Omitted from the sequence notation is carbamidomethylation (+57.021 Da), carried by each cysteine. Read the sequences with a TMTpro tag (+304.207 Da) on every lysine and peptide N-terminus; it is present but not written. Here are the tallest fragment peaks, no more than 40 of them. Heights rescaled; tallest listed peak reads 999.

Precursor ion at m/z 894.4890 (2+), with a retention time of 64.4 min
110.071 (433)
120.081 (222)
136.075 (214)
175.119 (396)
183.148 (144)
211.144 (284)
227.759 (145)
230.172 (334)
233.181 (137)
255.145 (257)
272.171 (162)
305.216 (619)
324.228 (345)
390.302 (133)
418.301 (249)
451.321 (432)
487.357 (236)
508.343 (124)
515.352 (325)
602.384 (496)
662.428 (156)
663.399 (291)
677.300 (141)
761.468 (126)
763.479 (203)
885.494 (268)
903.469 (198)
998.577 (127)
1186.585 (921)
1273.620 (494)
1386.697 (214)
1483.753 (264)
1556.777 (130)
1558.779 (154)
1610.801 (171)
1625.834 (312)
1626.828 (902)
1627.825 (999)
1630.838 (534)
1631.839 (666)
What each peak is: 175.119 [y1], 255.145 [y2-NH3], 272.171 [y2], 305.216 [whole tag], 487.357 [a2], 515.352 [b2], 602.384 [b3], 677.300 [y6], 885.494 [b6], 903.469 [y8], 998.577 [b7], 1186.585 [y11], 1273.620 [y12], 1386.697 [y13]
ID: PLSPGEILGCTSPR
Confidence: confident, 99%
Modified residues: only the fixed ones
Mass error: +3.5 ppm
Explained intensity: 37%
Backbone bonds with an ion: 8 of 13
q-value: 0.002
Protein match: 2-(3-amino-3-carboxypropyl)histidine synthase subunit 1 (DPH1, Q9BZG8)
Taxon: Homo sapiens
Precursor neutral mass: 1786.963 Da

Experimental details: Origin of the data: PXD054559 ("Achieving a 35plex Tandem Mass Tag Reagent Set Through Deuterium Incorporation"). Sample: Homo sapiens. Conditions of this sample: material: cells. Digestion enzyme: trypsin. The peptide ions were fragmented by HCD.